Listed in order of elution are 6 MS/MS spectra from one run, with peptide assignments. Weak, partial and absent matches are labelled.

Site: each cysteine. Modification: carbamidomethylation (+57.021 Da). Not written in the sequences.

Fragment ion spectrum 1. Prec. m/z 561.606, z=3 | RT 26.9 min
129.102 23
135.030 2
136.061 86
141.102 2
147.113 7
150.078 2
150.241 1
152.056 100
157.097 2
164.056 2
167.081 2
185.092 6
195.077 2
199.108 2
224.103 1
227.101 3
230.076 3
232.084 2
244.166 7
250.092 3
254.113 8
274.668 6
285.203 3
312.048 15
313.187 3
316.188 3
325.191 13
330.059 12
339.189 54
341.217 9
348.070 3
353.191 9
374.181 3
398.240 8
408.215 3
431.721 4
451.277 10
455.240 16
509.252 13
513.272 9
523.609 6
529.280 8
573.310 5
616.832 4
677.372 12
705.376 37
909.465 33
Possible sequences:
* SPS[Phospho]VSPSKQPVSTSSK | 0.45
* S[Phospho]PSVSPSKQPVSTSSK | 0.35
* SPSVS[Phospho]PSKQPVSTSSK | 0.10
The fragments leave the site open.
Identified fragments (first sequence): y(1)-18 (129.102); y(1) (147.113); a(2) (157.097); b(2)-18 (167.081); b(2) (185.092); b(3)-98 (254.113); y(7)^2 (353.191); y(8)-18^2 (408.215); y(5) (509.252); y(11)^2 (573.310); y(12)^2 (616.832); y(7) (705.376)

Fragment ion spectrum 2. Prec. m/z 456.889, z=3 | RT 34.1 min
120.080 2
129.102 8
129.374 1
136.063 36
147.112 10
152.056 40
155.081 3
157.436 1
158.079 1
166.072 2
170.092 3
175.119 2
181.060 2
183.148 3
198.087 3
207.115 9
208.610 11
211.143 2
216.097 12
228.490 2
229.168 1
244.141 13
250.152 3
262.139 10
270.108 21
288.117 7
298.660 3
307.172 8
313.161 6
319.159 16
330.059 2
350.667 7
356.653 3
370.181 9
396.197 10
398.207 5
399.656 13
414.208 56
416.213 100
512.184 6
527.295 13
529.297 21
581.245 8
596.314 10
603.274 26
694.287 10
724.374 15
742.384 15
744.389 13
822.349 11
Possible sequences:
* RSS[Phospho]TLSQLPGDK | 0.65
* RSST[Phospho]LSQLPGDK | 0.15
* RS[Phospho]STLSQLPGDK | 0.15
The fragments leave the site open.
Identified fragments (first sequence): y(1)-18 (129.102); y(1) (147.112); internal PG (155.081); internal LP-28 (183.148); internal SQ-18 (198.087); y(4)^2 (208.610); internal LP (211.143); internal SQ (216.097); b(2) (244.141); y(2) (262.139); internal PGD (270.108); b(3)-98 (313.161); y(3) (319.159); b(6)^2 (356.653); y(4)-18 (398.207); b(4)-98 (414.208); y(4) (416.213); b(4) (512.184); b(5)-98 (527.295); y(5) (529.297); b(6)-18 (694.287); b(7)-98 (742.384); y(7) (744.389); b(7)-18 (822.349)

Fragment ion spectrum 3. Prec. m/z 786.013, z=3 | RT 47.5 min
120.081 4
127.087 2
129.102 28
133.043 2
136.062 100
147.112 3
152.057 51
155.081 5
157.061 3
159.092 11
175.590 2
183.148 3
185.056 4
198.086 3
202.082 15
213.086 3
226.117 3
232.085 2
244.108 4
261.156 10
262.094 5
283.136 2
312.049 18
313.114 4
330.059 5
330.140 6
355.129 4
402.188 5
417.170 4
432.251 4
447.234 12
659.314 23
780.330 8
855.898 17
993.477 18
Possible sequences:
* SNQSLGWGDSSKPVSS[Phospho]PDWNK | 0.60
* SNQSLGWGDSSKPVS[Phospho]SPDWNK | 0.15
* SNQSLGWGDSS[Phospho]KPVSSPDWNK | 0.05
The fragments leave the site open.
Identified fragments (first sequence): y(1)-18 (129.102); y(1) (147.112); immonium W (159.092); b(2)-17 (185.056); b(2) (202.082); y(2) (261.156); b(3)-17 (313.114); b(3) (330.140); b(4) (417.170); y(3) (447.234); y(5) (659.314); precursor-17^3 (780.330)

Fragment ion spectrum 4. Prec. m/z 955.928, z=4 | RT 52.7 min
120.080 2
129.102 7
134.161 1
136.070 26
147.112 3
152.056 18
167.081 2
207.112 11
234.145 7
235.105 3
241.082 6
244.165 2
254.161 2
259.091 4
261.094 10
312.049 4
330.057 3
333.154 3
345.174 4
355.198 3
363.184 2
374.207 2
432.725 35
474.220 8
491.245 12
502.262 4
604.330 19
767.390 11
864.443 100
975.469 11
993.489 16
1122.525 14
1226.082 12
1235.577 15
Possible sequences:
* YAQGFLPEKLPQQDHTTT[Phospho]TDSEMEEPYLQESK | 0.20
* YAQGFLPEKLPQQDHTTTT[Phospho]DSEMEEPYLQESK | 0.20
* YAQGFLPEKLPQQDHT[Phospho]TTTDSEMEEPYLQESK | 0.20
* YAQGFLPEKLPQQDHTT[Phospho]TTDSEMEEPYLQESK | 0.15
The fragments leave the site open.
Identified fragments (first sequence): immonium F (120.080); y(1)-18 (129.102); y(1) (147.112); a(2) (207.112); y(2) (234.145); b(2) (235.105); internal EE-18 (241.082); internal EE (259.091); internal QGF (333.154); y(3)-18 (345.174); internal PEK (355.198); y(3) (363.184); internal PYL (374.207); y(7)^2 (432.725); y(4)-17 (474.220); y(4) (491.245); internal PYLQ (502.262); y(5) (604.330); y(6) (767.390); y(7) (864.443); y(8)-18 (975.469); y(8) (993.489); y(9) (1122.525)

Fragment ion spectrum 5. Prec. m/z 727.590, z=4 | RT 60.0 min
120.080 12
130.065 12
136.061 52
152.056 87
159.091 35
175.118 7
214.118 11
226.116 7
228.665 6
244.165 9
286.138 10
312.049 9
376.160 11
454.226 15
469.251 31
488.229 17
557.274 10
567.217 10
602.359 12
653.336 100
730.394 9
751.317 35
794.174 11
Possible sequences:
* AGPDLPSLPSHALEDEGWAAAAPSPGS[Phospho]AR | 0.55
* AGPDLPSLPSHALEDEGWAAAAPS[Phospho]PGSAR | 0.05
The fragments leave the site open.
Identified fragments (first sequence): immonium W (159.091); y(1) (175.118); internal AAA (214.118); b(3) (226.116); y(7)^2 (376.160); b(5) (454.226); y(5)-98 (469.251); y(5) (567.217); y(7)-98 (653.336); y(7) (751.317)

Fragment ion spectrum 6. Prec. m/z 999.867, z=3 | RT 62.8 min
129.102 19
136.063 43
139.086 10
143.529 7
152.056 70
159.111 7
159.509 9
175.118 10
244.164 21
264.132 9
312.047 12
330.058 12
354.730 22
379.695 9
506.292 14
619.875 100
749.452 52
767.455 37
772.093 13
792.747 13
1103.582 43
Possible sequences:
* KQPAFPASYIPPS[Phospho]PPTPPVPVPPPTLPK | 0.55
Identified fragments: y(1)-18 (129.102); y(2) (244.164); internal PPPTL (506.292); y(12)^2 (619.875); y(7) (749.452); y(15)^2 (767.455); b(10) (1103.582)

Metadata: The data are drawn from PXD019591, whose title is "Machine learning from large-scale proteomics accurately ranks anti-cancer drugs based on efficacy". The sample analysed here came from Homo sapiens. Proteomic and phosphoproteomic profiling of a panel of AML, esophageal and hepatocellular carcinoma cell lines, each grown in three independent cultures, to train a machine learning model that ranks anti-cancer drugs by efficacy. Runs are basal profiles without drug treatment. The sample: material: cancer cell line. Digest: trypsin. MS instrument: Q Exactive Plus.